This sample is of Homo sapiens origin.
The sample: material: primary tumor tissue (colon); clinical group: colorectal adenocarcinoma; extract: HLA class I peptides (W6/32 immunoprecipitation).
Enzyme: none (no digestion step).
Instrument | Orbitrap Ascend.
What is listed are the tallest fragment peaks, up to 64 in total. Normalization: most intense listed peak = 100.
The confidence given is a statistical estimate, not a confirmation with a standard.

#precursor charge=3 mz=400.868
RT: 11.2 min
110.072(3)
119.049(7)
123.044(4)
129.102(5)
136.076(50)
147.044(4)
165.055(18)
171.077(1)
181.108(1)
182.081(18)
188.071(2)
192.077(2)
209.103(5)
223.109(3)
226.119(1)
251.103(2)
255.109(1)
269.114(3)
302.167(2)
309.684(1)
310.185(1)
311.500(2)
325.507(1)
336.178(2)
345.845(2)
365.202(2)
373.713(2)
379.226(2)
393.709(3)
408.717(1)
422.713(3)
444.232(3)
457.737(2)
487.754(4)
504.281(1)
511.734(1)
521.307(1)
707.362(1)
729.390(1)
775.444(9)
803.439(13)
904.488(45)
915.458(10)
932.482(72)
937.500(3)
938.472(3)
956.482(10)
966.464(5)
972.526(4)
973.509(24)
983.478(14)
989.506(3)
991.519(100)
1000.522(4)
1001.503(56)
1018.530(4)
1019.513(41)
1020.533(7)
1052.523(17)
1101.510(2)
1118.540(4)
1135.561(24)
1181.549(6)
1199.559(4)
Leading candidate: AHRRPQGESY
Probability: 0.99
Also possible: none
Calculated monoisotopic mass: 1199.5796 Da; Bonds covered: 8 of 9; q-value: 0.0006; Taxon: Homo sapiens; Precursor neutral mass: 1199.582 Da
Ions assigned: 110.072 is immonium H, 136.076 is immonium Y, 181.108 is a2, 182.081 is y1, 209.103 is b2, 226.119 is internal PQ, 251.103 is y2-H2O, 269.114 is y2, 309.684 is b5²⁺, 365.202 is b3, 373.713 is b6²⁺, 393.709 is b7-NH3²⁺, 457.737 is b8-H2O²⁺, 504.281 is b4-NH3, 521.307 is b4, 729.390 is b6-NH3, 775.444 is a7, 803.439 is b7, 904.488 is a8, 915.458 is b8-NH3, 932.482 is b8, 991.519 is a9, 1001.503 is b9-H2O, 1019.513 is b9